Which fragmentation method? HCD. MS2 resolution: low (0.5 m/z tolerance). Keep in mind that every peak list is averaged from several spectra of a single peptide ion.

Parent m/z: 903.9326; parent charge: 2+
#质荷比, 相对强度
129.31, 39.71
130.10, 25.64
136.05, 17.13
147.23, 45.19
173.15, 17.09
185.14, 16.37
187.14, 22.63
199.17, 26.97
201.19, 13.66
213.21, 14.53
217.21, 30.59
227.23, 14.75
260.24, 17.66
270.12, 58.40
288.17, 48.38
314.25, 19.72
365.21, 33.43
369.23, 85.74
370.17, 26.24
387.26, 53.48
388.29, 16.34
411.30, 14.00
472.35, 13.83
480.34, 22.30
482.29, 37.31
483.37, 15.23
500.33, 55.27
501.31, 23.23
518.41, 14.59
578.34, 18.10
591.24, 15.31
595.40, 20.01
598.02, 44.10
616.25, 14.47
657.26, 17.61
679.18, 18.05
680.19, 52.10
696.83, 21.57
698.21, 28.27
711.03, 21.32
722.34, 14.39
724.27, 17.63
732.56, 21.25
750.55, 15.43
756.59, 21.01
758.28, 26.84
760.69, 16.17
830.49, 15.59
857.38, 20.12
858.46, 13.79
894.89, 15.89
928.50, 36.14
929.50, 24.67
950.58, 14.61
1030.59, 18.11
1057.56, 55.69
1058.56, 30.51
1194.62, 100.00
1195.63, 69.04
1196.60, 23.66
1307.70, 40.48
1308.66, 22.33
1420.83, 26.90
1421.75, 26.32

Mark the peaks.
147.23 y1 +K, 365.21 y3 +SM, 480.34 y4 +D, 857.38 y7 +TFE, 928.50 y8 +A, 1057.56 y9 +E, 1194.62 y10 +H, 598.02 y10^2, 1307.70 y11 +I, 1420.83 y12 +L, 711.03 y12^2, 760.69 y13^2 +V, 187.14 b2 +DA, 288.17 b3 +T, 387.26 b4 +V, 500.33 b5 +L, 750.55 b7 +IH, 950.58 b9 +EA, 270.12 b3-H2O, 369.23 b4-H2O, 482.29 b5-H2O, 595.40 b6-H2O, 732.56 b7-H2O, 472.35 a5, 260.24 a3 or y2-H2O, 756.59 y6 or b14-H2O^2, 894.89 p-H2O^2, 370.17 b4-H2O isotope, 388.29 b4 isotope, 483.37 b5-H2O isotope, 501.31 b5 isotope, 858.46 y7 isotope, 929.50 y8 isotope, 1058.56 y9 isotope, 1195.63 y10 isotope, 1308.66 y11 isotope, 1421.75 y12 isotope

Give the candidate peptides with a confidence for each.
DATVLIHEATFEDSMK 0.99

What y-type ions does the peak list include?
y1, y3, y4, y7, y8, y9, y10, y11, y12 and y13.

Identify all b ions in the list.
b2, b3, b4, b5, b7 and b9.

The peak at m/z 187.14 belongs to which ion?
m/z 187.14: b2, the first 2 residues (DA), charge 1+.